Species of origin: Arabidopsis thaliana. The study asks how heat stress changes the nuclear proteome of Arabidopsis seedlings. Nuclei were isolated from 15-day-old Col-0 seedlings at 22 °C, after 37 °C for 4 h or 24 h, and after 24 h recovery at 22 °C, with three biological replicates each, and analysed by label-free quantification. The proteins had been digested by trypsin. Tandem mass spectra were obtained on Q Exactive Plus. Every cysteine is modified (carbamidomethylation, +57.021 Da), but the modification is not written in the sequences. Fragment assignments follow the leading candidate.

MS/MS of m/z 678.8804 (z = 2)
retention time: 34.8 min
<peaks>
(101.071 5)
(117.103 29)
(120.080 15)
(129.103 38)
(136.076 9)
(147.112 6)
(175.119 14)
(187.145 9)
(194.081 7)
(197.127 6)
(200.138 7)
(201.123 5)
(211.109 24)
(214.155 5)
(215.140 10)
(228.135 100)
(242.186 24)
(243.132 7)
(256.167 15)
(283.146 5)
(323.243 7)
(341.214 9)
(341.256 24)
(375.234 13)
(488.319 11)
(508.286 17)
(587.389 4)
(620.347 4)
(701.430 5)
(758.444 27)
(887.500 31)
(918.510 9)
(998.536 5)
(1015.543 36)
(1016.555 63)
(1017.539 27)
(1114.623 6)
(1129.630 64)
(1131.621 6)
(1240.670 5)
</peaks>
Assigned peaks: 101.071 imm(Q), 175.119 y1, 200.138 a2, 201.123 LS internal, 211.109 b2-17, 215.140 IE-28 internal, 228.135 b2, 243.132 IE internal, 341.214 b3, 375.234 y3, 488.319 y4, 587.389 y5, 620.347 y11-18^2, 701.430 y6, 758.444 y7, 887.500 y8, 998.536 y9-18, 1016.555 y9, 1129.630 y10, 1240.670 y11-17
Assignment: VQIEEGNVLSIR, high, 99%
Mods: none; Mass error: +4.0 ppm; Matched intensity: 58%; Observed mass: 1355.746 Da; Order taken from the database: V1-Q2, S10-I11